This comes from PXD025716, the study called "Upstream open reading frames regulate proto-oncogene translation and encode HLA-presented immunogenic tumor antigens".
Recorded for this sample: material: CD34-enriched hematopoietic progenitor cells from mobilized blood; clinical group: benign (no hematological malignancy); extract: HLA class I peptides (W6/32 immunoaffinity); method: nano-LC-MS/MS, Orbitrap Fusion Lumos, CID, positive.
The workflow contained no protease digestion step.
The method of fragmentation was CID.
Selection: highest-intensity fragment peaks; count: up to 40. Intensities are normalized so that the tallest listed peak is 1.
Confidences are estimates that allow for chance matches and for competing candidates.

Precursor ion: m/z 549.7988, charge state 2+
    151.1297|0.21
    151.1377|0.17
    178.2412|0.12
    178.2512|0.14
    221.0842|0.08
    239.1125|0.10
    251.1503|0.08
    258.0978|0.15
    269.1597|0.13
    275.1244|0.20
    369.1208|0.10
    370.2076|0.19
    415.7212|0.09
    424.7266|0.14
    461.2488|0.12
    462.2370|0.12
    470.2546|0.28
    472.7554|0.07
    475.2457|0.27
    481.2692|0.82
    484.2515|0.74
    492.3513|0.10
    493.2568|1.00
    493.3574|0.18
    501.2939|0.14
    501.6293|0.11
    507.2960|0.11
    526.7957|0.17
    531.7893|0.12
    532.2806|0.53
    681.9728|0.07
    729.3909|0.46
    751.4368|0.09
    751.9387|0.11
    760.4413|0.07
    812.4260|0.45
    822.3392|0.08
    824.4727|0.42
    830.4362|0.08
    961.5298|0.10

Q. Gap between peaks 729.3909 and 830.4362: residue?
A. Gap 101.0453: threonine (T), residue mass 101.0477.

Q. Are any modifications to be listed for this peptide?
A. Negative.

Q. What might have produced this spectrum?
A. {"HHNRAITHL": 0.99}

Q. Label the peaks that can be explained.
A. 269.1597 (y2); 370.2076 (y3); 824.4727 (y7); 961.5298 (y8); 481.2692 (y8²⁺); 275.1244 (b2); 729.3909 (b6); 830.4362 (b7); 415.7212 (b7²⁺); 484.2515 (b8²⁺); 251.1503 (y2-H2O); 472.7554 (y8-NH3²⁺); 812.4260 (b7-H2O); 475.2457 (b8-H2O²⁺); 239.1125 (TH internal)

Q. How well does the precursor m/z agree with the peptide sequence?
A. Compared with the calculated m/z (549.7994), the error amounts to -1.1 ppm.

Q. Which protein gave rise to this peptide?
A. Eukaryotic translation initiation factor 2-alpha kinase 1 (EIF2AK1, Q9BQI3), residues 119 to 127.

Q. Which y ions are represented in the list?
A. y2, y3, y7 and y8.

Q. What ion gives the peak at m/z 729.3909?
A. That's b6 at m/z 729.3909, in other words the first 6 residues (HHNRAI), charge 1+.